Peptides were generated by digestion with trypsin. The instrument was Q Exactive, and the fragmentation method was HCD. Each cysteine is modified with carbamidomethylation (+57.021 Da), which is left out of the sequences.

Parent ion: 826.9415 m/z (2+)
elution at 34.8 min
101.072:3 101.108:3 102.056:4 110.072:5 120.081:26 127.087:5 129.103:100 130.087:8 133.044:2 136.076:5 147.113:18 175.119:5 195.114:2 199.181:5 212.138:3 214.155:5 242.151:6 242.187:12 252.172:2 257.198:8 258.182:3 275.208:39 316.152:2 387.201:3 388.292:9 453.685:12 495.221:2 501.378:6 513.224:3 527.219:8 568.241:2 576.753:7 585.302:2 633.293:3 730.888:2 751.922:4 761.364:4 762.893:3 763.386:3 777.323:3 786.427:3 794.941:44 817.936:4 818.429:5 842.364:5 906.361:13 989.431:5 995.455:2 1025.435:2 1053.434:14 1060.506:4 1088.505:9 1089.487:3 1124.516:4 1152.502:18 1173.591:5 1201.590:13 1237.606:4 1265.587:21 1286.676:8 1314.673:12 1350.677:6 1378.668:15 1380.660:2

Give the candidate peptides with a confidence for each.
* RTEM[Oxidation]ENEFVLIKK, probability 99%

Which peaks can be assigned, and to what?
147.113 y1 +K, 275.208 y2 +K, 388.292 y3 +I, 501.378 y4 +L, 387.201 b3 +RTE, 777.323 b6 +M[Oxidation]EN, 906.361 b7 +E, 453.685 b7²⁺, 1053.434 b8 +F, 527.219 b8²⁺, 1152.502 b9 +V, 576.753 b9²⁺, 1265.587 b10 +L, 633.293 b10²⁺, 1378.668 b11 +I, 129.103 y1-H2O, 130.087 y1-NH3, 257.198 y2-H2O, 258.182 y2-NH3, 842.364 b7-CH4SO, 989.431 b8-CH4SO, 1088.505 b9-CH4SO, 568.241 b9-NH3²⁺, 1201.590 b10-CH4SO, 1314.673 b11-CH4SO, 1025.435 a8, 1350.677 a11, 794.941 parent-CH4SO²⁺, 817.936 parent-H2O²⁺, 818.429 parent-NH3²⁺, 242.187 int IK, 101.108 imm K, 102.056 imm E, 120.081 imm F

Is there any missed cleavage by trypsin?
missed=2; after R1 and K12.

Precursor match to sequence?
Against the calculated m/z of 826.9374, the error is +4.9 ppm.

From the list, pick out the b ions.
b3, b6, b7, b8, b9, b10 and b11.

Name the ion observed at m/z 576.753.
The signal at m/z 576.753 corresponds to b9²⁺, namely the first 9 residues (RTEMENEFV), charge 2+.